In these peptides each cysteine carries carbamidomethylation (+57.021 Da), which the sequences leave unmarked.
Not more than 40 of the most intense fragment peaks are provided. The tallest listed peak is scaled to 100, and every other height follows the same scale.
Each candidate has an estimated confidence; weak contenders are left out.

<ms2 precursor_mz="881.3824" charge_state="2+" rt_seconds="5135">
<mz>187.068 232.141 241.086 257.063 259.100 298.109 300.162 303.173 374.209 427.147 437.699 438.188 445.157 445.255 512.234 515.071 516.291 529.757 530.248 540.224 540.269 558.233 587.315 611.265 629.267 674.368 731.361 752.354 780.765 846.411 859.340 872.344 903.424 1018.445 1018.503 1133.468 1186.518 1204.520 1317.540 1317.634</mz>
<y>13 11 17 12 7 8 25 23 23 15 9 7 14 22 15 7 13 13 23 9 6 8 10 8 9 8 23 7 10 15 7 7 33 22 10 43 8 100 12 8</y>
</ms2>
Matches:
1) EEGEIADDGDGSAAAAAGR (prob. 99%)
Modified residues: none | Elemental formula: C68H108N22O33 | Error: +3.0 ppm | Matched intensity: 70% | Backbone bonds with an ion: 13 of 18 | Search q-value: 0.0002 | Observed mass: 1760.750 Da
Annotated peaks:
232.141	y2
241.086	b2-H2O
298.109	b3-H2O
303.173	y3
374.209	y4
427.147	b4-H2O
445.157	b4
445.255	y5
516.291	y6
530.248	a5
540.224	b5-H2O
558.233	b5
587.315	y7
611.265	b6-H2O
629.267	b6
674.368	y8
846.411	y10
859.340	b8
903.424	y11
1018.445	y12
1133.468	y13
1186.518	y14-H2O
1204.520	y14

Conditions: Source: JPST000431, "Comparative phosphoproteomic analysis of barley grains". Embryos isolated from barley seeds; protein extraction, trypsin digestion, phosphopeptide enrichment by HAMMOC (hydroxy acid-modified metal oxide chromatography); LC-MS/MS on a TripleTOF 5600. The sample: organism: Hordeum vulgare; material: seed embryo; extract: phosphopeptide enrichment (HAMMOC). Digest: trypsin. Acquired on TripleTOF 5600.